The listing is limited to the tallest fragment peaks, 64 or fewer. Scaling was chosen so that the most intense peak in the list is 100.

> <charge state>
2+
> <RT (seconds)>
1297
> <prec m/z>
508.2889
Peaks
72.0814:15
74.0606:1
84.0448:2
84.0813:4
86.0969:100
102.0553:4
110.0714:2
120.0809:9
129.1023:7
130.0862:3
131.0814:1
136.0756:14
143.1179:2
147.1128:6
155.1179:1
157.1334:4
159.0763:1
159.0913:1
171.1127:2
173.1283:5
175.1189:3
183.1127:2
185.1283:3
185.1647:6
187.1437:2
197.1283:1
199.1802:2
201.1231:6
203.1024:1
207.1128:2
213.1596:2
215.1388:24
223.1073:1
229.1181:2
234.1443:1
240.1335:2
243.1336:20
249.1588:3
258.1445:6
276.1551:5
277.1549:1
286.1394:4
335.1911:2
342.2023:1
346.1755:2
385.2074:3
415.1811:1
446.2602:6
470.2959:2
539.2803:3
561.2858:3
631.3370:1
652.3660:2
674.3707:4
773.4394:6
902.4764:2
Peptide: IEVLDGIEK
Confidence: 99%
Could also be: nothing close
Molecular formula: C45H78N10O16
Precursor mass error: +3.5 ppm
Explained intensity: 77%
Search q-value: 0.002
Neutral mass: 1014.563 Da
Residues the ladder does not order: G6-I7
Identified fragments: y1 147.11 | y2 276.16 | y4 446.26 | y5 561.29 | y6 674.37 | y7 773.44 | y8 902.48 | b2 243.13 | b3 342.20 | y1-H2O 129.10 | y1-NH3 130.09 | y2-H2O 258.14 | a2 215.14 | internal GI-CO 143.12 | internal GI 171.11 | internal VL-CO 185.16 | internal EV-CO 201.12 | internal VL 213.16 | internal EV 229.12 | internal LDG 286.14 | internal VLDG 385.21 | internal DGIE 415.18 | immonium V 72.08 | immonium E-H2O 84.04 | immonium K-NH3 84.08 | immonium L/I 86.10 | immonium E 102.06

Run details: Proteolysis: trypsin. These are HCD spectra acquired on Q Exactive.